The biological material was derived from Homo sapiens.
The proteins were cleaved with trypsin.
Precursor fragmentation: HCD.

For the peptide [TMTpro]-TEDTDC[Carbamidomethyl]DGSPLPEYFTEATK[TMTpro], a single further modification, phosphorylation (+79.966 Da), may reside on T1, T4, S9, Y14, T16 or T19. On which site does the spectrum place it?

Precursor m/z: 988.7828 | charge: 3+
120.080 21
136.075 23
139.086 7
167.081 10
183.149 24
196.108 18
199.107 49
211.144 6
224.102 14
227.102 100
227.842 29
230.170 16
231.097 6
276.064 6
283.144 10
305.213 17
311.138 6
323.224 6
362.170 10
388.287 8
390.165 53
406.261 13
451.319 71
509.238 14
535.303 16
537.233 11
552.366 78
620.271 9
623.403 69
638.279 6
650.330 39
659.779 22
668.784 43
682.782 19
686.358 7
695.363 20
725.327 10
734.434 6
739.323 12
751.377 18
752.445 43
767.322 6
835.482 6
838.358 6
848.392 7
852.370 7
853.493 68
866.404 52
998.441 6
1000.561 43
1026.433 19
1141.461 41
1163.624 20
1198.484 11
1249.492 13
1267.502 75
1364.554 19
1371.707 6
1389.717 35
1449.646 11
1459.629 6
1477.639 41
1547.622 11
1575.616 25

Evidence: b5 at 866.404, b6 at 1026.433 and b7 at 1141.461. Fits S9. Does not fit T4. Judged by y9^2+ at 695.363, y9 at 1389.717 and b11 at 1575.616, the fit is to S9 and not to Y14. S9 fits y5 at 853.493, y6 at 1000.561 and y9 at 1389.717; the alternative, T16, fails to. The modification resides on S9; written in full, [TMTpro]-TEDTDC[Carbamidomethyl]DGS[Phospho]PLPEYFTEATK[TMTpro].

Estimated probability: 99%
Fragment assignments: imm. F at 120.080; imm. Y at 136.075; PL-CO internal at 183.149; PE-CO internal at 199.107; PL internal at 211.144; PE internal at 227.102; TE internal at 231.097; DC[Carbamidomethyl] internal at 276.064; YF-CO internal at 283.144; cleaved tag at 305.213; YF internal at 311.138; PEY internal at 390.165; b1 at 406.261; y1 at 451.319; b2 at 535.303; PEYF internal at 537.233; y2 at 552.366; y3 at 623.403; PEYFT internal at 638.279; b3 at 650.330; y9-H2O^2+ at 686.358; y9^2+ at 695.363; y4-H2O at 734.434; b4 at 751.377; y4 at 752.445; PEYFTE internal at 767.322; y5-H2O at 835.482; b5-H2O at 848.392; y5 at 853.493; b5 at 866.404; a6 at 998.441; y6 at 1000.561; b6 at 1026.433; b7 at 1141.461; y7 at 1163.624; b8 at 1198.484; b9-H3PO4 at 1267.502; b10-H3PO4 at 1364.554; y9-H2O at 1371.707; y9 at 1389.717; b11-H3PO4 at 1477.639; a11 at 1547.622; b11 at 1575.616